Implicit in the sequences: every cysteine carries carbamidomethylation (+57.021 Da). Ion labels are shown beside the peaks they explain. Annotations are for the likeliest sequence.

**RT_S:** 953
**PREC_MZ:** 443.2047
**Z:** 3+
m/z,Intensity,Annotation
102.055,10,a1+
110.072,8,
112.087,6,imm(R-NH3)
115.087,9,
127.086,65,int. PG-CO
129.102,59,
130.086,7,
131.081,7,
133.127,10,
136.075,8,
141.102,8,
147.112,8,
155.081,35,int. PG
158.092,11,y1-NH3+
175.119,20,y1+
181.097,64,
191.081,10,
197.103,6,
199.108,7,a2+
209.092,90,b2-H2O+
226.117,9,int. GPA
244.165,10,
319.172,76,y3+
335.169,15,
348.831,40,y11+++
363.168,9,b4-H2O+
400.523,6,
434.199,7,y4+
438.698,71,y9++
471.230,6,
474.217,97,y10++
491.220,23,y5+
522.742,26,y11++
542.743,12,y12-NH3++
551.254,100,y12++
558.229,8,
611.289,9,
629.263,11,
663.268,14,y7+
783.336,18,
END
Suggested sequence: EPGPAGRGDGDSGR - 0.99
Molecular formula: C51H82N20O22
Error: +0.8 ppm
Precursor neutral mass: 1326.592 Da

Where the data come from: The analysed material came from Homo sapiens. The protein sample was treated with trypsin for digestion. Ions fragmented via HCD.